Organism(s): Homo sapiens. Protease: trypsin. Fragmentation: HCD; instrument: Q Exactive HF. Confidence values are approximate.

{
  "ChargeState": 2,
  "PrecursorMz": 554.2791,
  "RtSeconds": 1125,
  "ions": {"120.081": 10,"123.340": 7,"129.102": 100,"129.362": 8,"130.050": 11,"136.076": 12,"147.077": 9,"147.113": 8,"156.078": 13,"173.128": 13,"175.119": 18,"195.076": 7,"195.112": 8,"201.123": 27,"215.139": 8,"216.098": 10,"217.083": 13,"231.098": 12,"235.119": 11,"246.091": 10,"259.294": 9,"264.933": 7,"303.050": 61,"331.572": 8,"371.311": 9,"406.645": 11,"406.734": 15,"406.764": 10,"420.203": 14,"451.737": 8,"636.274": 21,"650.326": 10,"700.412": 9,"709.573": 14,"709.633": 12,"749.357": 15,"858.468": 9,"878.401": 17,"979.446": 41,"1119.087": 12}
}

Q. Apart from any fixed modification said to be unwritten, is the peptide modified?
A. None.

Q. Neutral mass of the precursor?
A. 1106.544 Da, calculated as (m/z − 1.00728) × 2.

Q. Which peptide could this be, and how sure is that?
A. KTEISEMNR
Confidence: confident, 99%

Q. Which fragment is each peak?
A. y1 at 175.119, y3 at 420.203, y5 at 636.274, y6 at 749.357, y7 at 878.401, y8 at 979.446

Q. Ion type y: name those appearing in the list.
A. y1, y3, y5, y6, y7 and y8.

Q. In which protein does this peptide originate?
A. Keratin, type II cytoskeletal 8 (KRT8, P05787), residues 304 to 312.

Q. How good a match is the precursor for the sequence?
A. The expected m/z is 554.2768, making the error +4.2 ppm.

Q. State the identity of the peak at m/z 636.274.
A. For m/z 636.274, the assignment is y5: the last 5 residues (SEMNR), charge 1+.